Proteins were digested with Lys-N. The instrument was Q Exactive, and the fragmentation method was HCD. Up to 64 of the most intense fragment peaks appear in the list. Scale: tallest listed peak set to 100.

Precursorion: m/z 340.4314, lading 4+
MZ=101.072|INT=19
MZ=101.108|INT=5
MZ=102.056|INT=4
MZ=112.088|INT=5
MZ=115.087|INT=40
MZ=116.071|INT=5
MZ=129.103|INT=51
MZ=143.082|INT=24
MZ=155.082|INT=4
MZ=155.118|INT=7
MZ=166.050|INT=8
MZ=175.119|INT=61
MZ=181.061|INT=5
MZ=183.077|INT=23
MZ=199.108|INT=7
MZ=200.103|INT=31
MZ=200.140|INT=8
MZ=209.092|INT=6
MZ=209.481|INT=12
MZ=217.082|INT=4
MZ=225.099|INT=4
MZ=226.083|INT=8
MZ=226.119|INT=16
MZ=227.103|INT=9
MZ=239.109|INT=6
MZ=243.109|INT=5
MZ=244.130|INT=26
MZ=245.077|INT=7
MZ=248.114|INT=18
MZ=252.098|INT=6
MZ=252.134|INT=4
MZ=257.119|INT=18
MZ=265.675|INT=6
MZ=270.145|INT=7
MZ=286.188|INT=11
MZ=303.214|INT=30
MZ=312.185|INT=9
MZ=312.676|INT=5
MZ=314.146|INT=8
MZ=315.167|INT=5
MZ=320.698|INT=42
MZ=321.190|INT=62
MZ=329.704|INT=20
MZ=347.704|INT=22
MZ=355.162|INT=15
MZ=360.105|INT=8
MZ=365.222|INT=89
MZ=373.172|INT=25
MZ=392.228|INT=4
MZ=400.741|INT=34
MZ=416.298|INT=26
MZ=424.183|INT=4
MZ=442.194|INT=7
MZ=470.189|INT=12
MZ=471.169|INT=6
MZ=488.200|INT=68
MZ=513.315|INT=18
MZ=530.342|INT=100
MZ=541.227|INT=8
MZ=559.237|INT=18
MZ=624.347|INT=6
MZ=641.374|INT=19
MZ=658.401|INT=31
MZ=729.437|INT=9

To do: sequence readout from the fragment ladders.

For precursor m/z 340.4314 and charge 4+: neutral mass 1357.696 Da.

The y ladder begins at 19.018 (water plus a proton) and is read from the C-terminus:
y1 175.119: +156.101 = R
y2 303.214: +128.095 = K
y3 416.298: +113.084 = L/I
y4 530.342: +114.044 = N
y5 658.401: +128.059 = Q
y6 729.437: +71.036 = A
Step from the final y ion to the whole peptide (MH+): 629.27 = a stretch that the mass alone does not identify

b series | from N-terminus | start H+ (1.007):
b2 244.130: +243.123 = a gap (could be D + K, or R + S, in either order)
b3 373.172: +129.042 = E
b4 488.200: +115.028 = D
b5 559.237: +71.037 = A

Given the precursor mass, the b ion at 559.237 and the y ion at 729.437 break bonds that are 71.04 apart: A

What the steps support is <gap 243.123>EDAAAQNLKR; they leave the rest open. Each L may be isoleucine.

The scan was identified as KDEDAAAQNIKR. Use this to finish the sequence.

KD weighs 243.122, for the gap of 243.123.
Calculated mass 1357.695 Da; observed 1357.696 Da.

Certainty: 0.99
What each peak is: 101.072 immonium Q, 101.108 a1, 102.056 immonium E, 112.088 immonium R-NH3, 115.087 AA-CO internal, 143.082 AA internal, 175.119 y1, 200.103 AQ internal, 200.140 y3-NH3++, 217.082 DE-CO internal, 226.119 b2-H2O, 227.103 b2-NH3, 243.109 QN internal, 244.130 b2, 245.077 DE internal, 265.675 y4++, 286.188 y2-NH3, 303.214 y2, 314.146 AQN internal, 321.190 y5-NH3++, 329.704 y5++, 355.162 b3-H2O, 360.105 DED internal, 365.222 y6++, 373.172 b3, 392.228 y7-NH3++, 400.741 y7++, 416.298 y3, 470.189 b4-H2O, 471.169 b4-NH3, 488.200 b4, 513.315 y4-NH3, 530.342 y4, 541.227 b5-H2O, 559.237 b5, 641.374 y5-NH3, 658.401 y5, 729.437 y6